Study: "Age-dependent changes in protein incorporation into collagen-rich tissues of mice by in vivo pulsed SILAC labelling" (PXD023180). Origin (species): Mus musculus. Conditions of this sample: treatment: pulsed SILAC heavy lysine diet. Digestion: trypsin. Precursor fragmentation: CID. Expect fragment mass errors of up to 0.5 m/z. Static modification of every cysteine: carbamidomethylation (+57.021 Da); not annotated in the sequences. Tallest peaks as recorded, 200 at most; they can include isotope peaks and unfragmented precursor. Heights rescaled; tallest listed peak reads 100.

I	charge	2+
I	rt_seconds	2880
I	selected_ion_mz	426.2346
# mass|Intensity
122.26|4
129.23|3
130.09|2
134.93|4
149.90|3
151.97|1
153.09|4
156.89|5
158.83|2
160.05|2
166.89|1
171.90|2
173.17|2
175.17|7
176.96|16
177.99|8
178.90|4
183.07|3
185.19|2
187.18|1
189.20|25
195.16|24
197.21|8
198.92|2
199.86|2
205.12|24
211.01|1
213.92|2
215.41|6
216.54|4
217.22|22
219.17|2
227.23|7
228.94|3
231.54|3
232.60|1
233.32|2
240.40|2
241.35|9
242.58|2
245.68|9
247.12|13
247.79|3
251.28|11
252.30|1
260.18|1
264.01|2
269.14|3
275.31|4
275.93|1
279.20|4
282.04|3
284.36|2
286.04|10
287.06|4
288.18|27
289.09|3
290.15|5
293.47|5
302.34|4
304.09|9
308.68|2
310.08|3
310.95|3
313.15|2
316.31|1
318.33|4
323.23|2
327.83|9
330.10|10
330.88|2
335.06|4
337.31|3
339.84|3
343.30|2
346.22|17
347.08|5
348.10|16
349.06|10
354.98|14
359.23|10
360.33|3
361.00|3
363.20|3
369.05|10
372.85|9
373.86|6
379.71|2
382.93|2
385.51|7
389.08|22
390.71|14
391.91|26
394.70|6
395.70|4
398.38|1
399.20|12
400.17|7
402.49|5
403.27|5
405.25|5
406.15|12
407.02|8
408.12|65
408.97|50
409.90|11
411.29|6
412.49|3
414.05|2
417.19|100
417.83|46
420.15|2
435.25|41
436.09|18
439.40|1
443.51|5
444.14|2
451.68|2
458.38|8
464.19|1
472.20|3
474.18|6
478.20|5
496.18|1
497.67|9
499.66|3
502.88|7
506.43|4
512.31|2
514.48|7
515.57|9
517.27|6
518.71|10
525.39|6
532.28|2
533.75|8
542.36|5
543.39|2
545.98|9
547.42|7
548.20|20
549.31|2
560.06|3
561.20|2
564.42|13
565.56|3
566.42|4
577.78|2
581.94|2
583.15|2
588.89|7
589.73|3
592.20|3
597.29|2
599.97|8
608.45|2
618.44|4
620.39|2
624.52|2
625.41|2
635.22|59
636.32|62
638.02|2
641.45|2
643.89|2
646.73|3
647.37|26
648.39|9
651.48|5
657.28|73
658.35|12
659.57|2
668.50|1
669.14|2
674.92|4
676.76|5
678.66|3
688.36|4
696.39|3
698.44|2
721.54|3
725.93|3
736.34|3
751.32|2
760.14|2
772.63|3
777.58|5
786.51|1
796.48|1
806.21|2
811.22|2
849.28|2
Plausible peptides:
* DTSLFLR [0.99]
Modifications: none
Chemical formula: C38H62N10O12
Intensity explained: 16%
From protein: Hormone-sensitive lipase (Lipe, P54310)
Neutral mass: 850.455 Da
Order taken from the database: D1-T2
Peak labels: y1 at 175.17 | a2 at 189.20 | b2 at 217.22 | b3-18 at 286.04 | y2 at 288.18 | b3 at 304.09 | b4-18 at 399.20 | y3 at 435.25 | y4 at 548.20 | y4 isotope at 549.31 | b5 at 564.42 | b5 isotope at 565.56 | y5 at 635.22